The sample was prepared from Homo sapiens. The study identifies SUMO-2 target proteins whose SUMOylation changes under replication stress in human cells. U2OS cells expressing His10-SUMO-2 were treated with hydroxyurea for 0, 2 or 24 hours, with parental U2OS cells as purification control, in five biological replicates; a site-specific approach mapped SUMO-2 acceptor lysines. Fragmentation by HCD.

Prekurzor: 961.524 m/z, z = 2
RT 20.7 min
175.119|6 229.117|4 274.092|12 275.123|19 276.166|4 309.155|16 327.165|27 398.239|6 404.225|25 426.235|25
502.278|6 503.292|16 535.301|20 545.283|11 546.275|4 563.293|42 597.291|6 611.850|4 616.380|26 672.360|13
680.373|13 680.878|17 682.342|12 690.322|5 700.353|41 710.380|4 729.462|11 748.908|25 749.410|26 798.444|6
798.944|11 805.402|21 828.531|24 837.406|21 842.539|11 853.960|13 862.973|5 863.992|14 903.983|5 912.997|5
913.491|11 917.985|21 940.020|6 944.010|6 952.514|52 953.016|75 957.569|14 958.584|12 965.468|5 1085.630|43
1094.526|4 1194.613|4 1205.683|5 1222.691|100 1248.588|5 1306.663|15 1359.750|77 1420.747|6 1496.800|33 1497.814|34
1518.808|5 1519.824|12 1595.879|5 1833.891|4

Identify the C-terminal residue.
R (arginine).

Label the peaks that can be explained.
175.119: y1 +R; 276.166: y2 +T; 404.225: y3 +Q; 503.292: y4 +V; 616.380: y5 +L; 729.462: y6 +I; 828.531: y7 +V; 957.569: y8 +E; 1085.630: y9 +Q; 1222.691: y10 +H; 611.850: y10^2; 1359.750: y11 +H; 680.373: y11^2; 1496.800: y12 +H; 748.908: y12^2; 1595.879: y13 +V; 798.444: y13^2; 912.997: y15^2 +TQ; 327.165: b3 +PTQ; 426.235: b4 +V; 563.293: b5 +H; 700.353: b6 +H; 837.406: b7 +H; 965.468: b8 +Q; 1094.526: b9 +E; 597.291: b10^2 +V; 1306.663: b11 +I; 710.380: b12^2 +L; 1518.808: b13 +V; 853.960: y14-NH3^2; 903.983: y15-H2O^2; 309.155: b3-H2O; 545.283: b5-H2O; 682.342: b6-H2O; 398.239: a4; 535.301: a5; 672.360: a6; 952.514: prec-H2O^2; 953.016: prec-NH3^2; 229.117: int. EV; 275.123: int. HH; 680.878: y11^2 13C; 749.410: y12^2 13C; 1497.814: y12 13C

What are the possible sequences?
PTQVHHHQEVILVQTR (prob. 0.99)

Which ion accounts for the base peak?
It is y10 at m/z 1222.691: the last 10 residues (HQEVILVQTR), charge 1+.